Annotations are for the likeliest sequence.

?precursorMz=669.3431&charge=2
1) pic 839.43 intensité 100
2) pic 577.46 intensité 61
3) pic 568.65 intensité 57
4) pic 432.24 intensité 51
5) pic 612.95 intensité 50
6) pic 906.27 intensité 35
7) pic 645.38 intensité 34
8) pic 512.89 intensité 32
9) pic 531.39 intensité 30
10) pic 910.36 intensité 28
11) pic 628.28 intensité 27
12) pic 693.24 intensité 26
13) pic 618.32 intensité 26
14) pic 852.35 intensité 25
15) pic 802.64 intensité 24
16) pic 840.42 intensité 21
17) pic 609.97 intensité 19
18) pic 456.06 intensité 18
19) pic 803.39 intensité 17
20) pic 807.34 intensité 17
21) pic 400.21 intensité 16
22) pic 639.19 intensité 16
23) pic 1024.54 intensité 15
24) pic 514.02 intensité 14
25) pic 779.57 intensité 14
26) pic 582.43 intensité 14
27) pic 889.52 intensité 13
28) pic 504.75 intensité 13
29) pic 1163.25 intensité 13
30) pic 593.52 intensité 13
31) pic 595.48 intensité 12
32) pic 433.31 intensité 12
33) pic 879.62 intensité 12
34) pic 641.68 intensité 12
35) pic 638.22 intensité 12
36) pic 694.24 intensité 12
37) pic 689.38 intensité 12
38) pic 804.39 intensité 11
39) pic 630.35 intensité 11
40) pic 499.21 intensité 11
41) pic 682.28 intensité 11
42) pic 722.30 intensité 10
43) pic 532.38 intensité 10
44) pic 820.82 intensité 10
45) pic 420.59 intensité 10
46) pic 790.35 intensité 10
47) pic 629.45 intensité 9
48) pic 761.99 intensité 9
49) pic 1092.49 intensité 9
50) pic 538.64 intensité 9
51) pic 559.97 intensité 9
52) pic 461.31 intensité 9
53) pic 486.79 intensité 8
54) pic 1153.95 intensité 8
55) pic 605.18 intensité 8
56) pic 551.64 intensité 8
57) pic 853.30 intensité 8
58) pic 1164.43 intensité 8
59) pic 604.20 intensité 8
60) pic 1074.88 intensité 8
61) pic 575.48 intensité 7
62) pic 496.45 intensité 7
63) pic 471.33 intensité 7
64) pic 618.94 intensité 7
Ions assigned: 400.21 (a4); 432.24 (y3); 433.31 (y3 M+1); 471.33 (a5); 499.21 (b5); 512.89 (y8^2+); 531.39 (y4); 532.38 (y4 M+1); 577.46 (y9^2+); 612.95 (y10^2+); 628.28 (y5-NH3); 629.45 (y5-NH3 M+1); 645.38 (y5); 693.24 (b6); 694.24 (b6 M+1); 790.35 (b7-NH3); 807.34 (b7); 839.43 (y6); 840.42 (y6 M+1); 910.36 (y7); 1024.54 (y8); 1092.49 (b9)
Best hit: LAENAH(cam)NVWAR - 90%
Modified residues: carbamidomethylation on H6
Elemental formula: C58H88N20O17
Precursor mass error: +6.0 ppm
Explained intensity: 51%
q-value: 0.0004

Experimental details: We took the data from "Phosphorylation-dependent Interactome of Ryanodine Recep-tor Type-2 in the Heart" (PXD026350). Sample source (organism): Mus musculus. Experimental condition: material: heart ventricle lysate. The protein sample was treated with trypsin for digestion. Which instrument and fragmentation? LTQ Orbitrap Discovery and CID. Fragment masses are of low resolution, good to about 0.5 m/z.